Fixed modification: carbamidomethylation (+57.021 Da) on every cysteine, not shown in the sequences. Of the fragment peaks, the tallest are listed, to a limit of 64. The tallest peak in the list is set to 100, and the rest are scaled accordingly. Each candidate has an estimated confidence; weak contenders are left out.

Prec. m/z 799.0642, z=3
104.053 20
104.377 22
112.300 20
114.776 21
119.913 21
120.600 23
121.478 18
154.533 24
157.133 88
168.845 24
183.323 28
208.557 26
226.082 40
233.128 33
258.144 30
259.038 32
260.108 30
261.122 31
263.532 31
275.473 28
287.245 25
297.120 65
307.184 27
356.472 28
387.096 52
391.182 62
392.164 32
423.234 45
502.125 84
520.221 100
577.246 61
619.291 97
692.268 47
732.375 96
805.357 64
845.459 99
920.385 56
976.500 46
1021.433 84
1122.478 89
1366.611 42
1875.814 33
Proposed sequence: AIPYMQVILMLTTDLDGEDEK
Match confidence: good
Chemical formula: C105H171N23O36S2; Monoisotopic mass: 2394.1699 Da; Precursor mass error: +0.4 ppm; Explained intensity: 50%; Bond coverage: 9 of 20; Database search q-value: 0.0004; Protein: E3 ubiquitin-protein ligase UBR4 (UBR4, Q5T4S7); Taxon: Homo sapiens; Precursor neutral mass: 2394.171 Da; Order taken from the database: A1-L9, M10-L11, D19-K21
Peak identities:
520.221,y4
619.291,int(PYMQV)
732.375,int(PYMQVI)
1122.478,y10
157.133,a2
1021.433,y9
805.357,y7
391.182,y3
577.246,y5
920.385,y8
692.268,y6
1366.611,y12
392.164,int(PYM)
258.144,y2-H2O
104.053,immonium M

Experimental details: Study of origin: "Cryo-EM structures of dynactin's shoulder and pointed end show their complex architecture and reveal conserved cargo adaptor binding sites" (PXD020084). Sample source (organism): Homo sapiens. Protein digestion was performed with trypsin. MS/MS acquired on Orbitrap Fusion Lumos.